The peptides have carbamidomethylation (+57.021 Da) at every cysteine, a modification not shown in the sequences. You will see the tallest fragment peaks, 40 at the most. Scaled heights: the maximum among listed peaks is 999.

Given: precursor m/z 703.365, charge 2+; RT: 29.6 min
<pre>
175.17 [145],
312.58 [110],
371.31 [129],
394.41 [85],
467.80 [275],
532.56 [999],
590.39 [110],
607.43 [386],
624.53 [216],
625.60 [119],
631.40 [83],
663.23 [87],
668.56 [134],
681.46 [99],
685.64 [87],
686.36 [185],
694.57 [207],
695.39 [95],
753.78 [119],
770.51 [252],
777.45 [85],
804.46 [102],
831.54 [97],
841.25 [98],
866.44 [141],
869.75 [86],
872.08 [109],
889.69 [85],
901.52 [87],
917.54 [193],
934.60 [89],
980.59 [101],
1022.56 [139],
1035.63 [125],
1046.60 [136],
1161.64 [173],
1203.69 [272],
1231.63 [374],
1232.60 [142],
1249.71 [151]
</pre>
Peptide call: GVADEFYPRPVR (secure, 99%)
Modified residues: none | Theoretical neutral mass: 1404.7150 Da | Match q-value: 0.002
Peak assignments:
ion	m/z
y8^2+	532.56
y5-NH3 or b11-H2O^2+	607.43
b11	1231.63
y7^2+	467.80
a11	1203.69
y6-NH3	770.51
y5	624.53
p-H2O^2+	694.57
y7-NH3	917.54
y9-NH3	1161.64
y10	1249.71
y1	175.17
b11 isotope	1232.60
y8-NH3	1046.60
y3	371.31
b9	1035.63
y7	934.60
y6^2+	394.41

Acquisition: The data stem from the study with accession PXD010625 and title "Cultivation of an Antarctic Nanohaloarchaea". The proteins had been digested by trypsin. Spectrometer: Orbitrap Fusion Lumos. Fragment m/z values are accurate only to about 0.5.